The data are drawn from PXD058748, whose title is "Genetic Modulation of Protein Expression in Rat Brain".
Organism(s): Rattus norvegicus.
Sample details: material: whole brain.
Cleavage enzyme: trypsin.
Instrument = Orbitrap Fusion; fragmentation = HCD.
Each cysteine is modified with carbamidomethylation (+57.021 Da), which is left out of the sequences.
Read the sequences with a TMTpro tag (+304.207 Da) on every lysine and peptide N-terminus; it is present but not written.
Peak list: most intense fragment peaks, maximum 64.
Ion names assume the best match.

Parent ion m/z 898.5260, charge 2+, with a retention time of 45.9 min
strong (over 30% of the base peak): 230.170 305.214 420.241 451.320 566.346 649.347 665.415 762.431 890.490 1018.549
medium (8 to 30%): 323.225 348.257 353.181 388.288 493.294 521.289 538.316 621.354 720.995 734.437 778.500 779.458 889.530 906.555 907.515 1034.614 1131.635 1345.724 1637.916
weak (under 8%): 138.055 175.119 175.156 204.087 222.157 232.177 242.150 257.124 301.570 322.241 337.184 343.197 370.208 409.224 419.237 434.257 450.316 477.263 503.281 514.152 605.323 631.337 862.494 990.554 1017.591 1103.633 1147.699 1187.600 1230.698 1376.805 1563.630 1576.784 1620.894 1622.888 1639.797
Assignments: 451.32 y1 | 566.35 y2 | 665.42 y3 | 778.50 y4 | 906.56 y5 | 1034.61 y6 | 1147.70 y7 | 1376.81 y9 | 420.24 b1 | 521.29 b2 | 649.35 b3 | 762.43 b4 | 890.49 b5 | 1018.55 b6 | 1131.64 b7 | 1230.70 b8 | 1345.72 b9 | 1017.59 y6-NH3 | 503.28 b2-H2O | 631.34 b3-H2O | 493.29 a2 | 621.35 a3 | 734.44 a4 | 862.49 a5 | 990.55 a6 | 1103.63 a7 | 242.15 internal QL | 257.12 internal QQ | 343.20 internal TQL | 370.21 internal QLQ | 305.21 intact tag
Assignment: DTQLQQIVDK
Estimated confidence: 99%
Runners-up: none close
Chemical formula: C66[13C]14H136N16[15N]4O25; Backbone bonds with an ion: 9 of 9; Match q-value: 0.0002; Protein's organism: Rattus norvegicus